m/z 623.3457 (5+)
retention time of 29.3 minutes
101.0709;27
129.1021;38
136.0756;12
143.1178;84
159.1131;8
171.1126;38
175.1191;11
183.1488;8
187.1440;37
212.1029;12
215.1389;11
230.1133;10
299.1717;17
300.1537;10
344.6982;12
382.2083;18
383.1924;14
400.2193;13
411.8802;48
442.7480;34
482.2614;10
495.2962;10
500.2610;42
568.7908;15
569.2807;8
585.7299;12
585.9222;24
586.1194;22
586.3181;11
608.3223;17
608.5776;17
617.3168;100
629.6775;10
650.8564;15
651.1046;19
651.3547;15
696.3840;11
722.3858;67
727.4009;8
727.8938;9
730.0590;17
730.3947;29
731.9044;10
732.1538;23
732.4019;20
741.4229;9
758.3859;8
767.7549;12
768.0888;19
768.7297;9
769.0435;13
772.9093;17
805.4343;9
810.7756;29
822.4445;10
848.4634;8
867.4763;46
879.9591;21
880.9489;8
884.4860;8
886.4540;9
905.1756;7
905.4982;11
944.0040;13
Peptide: AVQTIGIEITSIKDVTPIPHN(deam)GCRPPKAR
Conf.: high, 98%
Modified residues: deamidation on N21
Intensity explained: 68%
Backbone bonds with an ion: 19 of 28
Protein: Small ribosomal subunit protein uS11 (rpsK, B2UNG4)
Residues: 153-181
Observed mass: 3111.692 Da
Peak annotations:
101.0709;27 Imm-Q
129.1021;38 ?
136.0756;12 ?
143.1178;84 a2
159.1131;8 ?
171.1126;38 b2
175.1191;11 y1
183.1488;8 ?
187.1440;37 TI-CO internal
212.1029;12 QT-H2O internal
215.1389;11 TI internal
230.1133;10 QT internal
299.1717;17 b3
300.1537;10 GIE internal
344.6982;12 ?
382.2083;18 b4-H2O
383.1924;14 b4-NH3
400.2193;13 b4
411.8802;48 y11+++
442.7480;34 y8++
482.2614;10 ?
495.2962;10 b5-H2O
500.2610;42 y9++
568.7908;15 y10++
569.2807;8 ?
585.7299;12 ?
585.9222;24 ?
586.1194;22 ?
586.3181;11 ?
608.3223;17 ?
608.5776;17 ?
617.3168;100 y11++
629.6775;10 y17+++
650.8564;15 ?
651.1046;19 ?
651.3547;15 ?
696.3840;11 y19+++
722.3858;67 y13++
727.4009;8 ?
727.8938;9 ?
730.0590;17 y20+++
730.3947;29 y20+++ 13C
731.9044;10 ?
732.1538;23 ?
732.4019;20 ?
741.4229;9 ?
758.3859;8 ?
767.7549;12 y21+++
768.0888;19 y21+++ 13C
768.7297;9 ?
769.0435;13 ?
772.9093;17 y14++
805.4343;9 ?
810.7756;29 y22+++
822.4445;10 y15++
848.4634;8 y23+++
867.4763;46 y24+++
879.9591;21 y16++
880.9489;8 ?
884.4860;8 y8
886.4540;9 ?
905.1756;7 ?
905.4982;11 ?
944.0040;13 y17++

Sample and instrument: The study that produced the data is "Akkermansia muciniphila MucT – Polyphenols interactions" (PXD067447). Species of origin: Akkermansia muciniphila ATCC BAA-835. Sample conditions: strain: MucT (ATCC BAA-835); material: cells; medium: basal medium; treatment: vehicle control; time: 21 h. Proteins were digested with trypsin. Tandem mass spectra were obtained on Orbitrap Exploris 480 by means of HCD fragmentation.